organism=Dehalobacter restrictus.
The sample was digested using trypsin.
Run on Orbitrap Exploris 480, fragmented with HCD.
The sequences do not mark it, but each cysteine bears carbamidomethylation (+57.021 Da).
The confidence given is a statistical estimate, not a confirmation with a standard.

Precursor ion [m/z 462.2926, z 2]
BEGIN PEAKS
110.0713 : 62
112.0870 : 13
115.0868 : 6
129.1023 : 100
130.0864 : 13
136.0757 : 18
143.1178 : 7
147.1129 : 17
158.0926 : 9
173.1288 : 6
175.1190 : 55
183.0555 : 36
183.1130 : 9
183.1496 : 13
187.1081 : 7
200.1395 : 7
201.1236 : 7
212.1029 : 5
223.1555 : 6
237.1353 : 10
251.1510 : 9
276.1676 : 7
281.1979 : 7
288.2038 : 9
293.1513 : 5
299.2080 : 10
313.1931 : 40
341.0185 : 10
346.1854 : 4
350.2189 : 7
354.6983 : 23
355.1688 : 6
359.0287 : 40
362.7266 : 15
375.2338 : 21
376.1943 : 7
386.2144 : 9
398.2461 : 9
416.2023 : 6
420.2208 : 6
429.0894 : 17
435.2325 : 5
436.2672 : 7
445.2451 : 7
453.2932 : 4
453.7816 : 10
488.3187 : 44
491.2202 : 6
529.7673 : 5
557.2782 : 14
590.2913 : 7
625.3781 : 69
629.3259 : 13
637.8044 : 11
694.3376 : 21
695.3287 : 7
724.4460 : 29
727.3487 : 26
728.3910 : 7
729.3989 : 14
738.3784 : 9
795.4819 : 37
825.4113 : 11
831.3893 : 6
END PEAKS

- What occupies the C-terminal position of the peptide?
  Arginine (R)

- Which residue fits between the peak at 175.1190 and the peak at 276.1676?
  Delta = 101.0486; match: threonine (T) (residue mass 101.0477).

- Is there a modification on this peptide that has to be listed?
  No, there is none to report.

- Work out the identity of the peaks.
  m/z 175.1190: y1
m/z 276.1676: y2
m/z 375.2338: y3
m/z 488.3187: y4
m/z 625.3781: y5
m/z 313.1931: y5²⁺
m/z 724.4460: y6
m/z 362.7266: y6²⁺
m/z 795.4819: y7
m/z 398.2461: y7²⁺
m/z 200.1395: b2
m/z 299.2080: b3
m/z 436.2672: b4
m/z 158.0926: y1-NH3
m/z 183.1130: b2-NH3
m/z 281.1979: b3-H2O
m/z 453.7816: parent-NH3²⁺
m/z 173.1288: int. VT-CO
m/z 201.1236: int. VT
m/z 223.1555: int. HI-CO
m/z 237.1353: int. VH
m/z 251.1510: int. HI
m/z 350.2189: int. VHI
m/z 110.0713: Imm-H
m/z 112.0870: Imm-R-NH3

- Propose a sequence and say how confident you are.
  1. KAVHIVTR [very strong]

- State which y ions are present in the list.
  y1, y2, y3, y4, y5, y6 and y7.

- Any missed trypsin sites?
  1: after K1.

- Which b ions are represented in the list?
  b2, b3 and b4.

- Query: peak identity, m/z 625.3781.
  The m/z 625.3781 peak is y5, meaning the last 5 residues (HIVTR), charge 1+.